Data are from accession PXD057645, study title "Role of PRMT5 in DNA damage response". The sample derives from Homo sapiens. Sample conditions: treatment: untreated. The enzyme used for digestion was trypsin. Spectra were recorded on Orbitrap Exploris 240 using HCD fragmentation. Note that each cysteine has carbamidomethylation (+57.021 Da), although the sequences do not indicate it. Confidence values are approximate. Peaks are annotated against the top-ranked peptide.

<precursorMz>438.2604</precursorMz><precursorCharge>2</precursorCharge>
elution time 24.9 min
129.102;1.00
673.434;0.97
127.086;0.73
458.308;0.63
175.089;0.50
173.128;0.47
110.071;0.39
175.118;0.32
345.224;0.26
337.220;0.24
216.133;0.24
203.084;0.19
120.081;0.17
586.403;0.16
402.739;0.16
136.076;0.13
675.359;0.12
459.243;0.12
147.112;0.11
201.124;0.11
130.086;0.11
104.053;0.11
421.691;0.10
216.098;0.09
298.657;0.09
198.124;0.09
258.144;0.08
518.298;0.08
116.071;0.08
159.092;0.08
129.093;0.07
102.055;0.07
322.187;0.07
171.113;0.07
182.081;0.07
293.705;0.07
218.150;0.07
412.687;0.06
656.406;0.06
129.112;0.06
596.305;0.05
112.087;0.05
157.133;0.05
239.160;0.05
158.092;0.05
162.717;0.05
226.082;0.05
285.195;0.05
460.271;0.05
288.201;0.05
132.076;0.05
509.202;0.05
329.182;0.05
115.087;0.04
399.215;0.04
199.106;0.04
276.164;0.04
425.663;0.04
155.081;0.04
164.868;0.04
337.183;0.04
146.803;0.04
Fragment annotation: 175.118 (y1), 288.201 (y2), 345.224 (y3), 458.308 (y4), 586.403 (y5), 293.705 (y5^2+), 673.434 (y6), 337.220 (y6^2+), 402.739 (y7^2+), 203.084 (b2), 158.092 (y1-NH3), 285.195 (y5-NH3^2+), 656.406 (y6-NH3), 175.089 (a2), 104.053 (imm. M), 112.087 (imm. R-NH3), 129.112 (imm. R)
Rank 1: AMSKLGLR
P(correct): 99%
Lower-ranked matches: nothing close
PTMs: none
Molecular formula: C37H70N12O10S
Bonds covered: 7 of 7
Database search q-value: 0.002
Observed mass: 874.506 Da